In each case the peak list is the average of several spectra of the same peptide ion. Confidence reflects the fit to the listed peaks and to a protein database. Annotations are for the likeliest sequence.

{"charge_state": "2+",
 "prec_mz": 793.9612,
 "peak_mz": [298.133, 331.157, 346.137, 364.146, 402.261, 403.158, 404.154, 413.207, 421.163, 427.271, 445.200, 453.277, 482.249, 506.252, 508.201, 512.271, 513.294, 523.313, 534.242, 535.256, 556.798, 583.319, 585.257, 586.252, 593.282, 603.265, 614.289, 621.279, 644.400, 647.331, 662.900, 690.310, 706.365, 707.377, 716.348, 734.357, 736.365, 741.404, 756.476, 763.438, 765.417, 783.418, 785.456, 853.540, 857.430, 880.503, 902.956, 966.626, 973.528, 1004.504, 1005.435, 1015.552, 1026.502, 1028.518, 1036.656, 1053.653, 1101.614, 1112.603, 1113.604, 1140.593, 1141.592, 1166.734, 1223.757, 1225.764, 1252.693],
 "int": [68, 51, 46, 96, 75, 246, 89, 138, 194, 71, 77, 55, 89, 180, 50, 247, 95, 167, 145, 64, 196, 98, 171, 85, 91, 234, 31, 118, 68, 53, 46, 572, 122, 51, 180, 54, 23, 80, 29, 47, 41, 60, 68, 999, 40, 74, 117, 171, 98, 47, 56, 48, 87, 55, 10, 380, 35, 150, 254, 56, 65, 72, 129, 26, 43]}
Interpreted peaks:
402.261: y4
756.476: y7 +LLQ
853.540: y8 +P
427.271: y8^2
966.626: y9 +L
1053.653: y10 +S
1166.734: y11 +I
1223.757: y12 +G
662.900: y13^2 +T
364.146: b3 +DFT
421.163: b4 +G
534.242: b5 +I
621.279: b6 +S
734.357: b7 +L
513.294: y5-NH3
346.137: b3-H2O
403.158: b4-H2O
603.265: b6-H2O
716.348: b7-H2O
506.252: a5
593.282: a6
706.365: a7
523.313: int PLLQA
404.154: b4-H2O isotope
707.377: a7 isotope
ID: DFTGISLPLLQAIAK (firm, 99%)
Modifications: none
Intensity explained: 52%

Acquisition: The sample was obtained from Zea mays. Fragmentation: CID.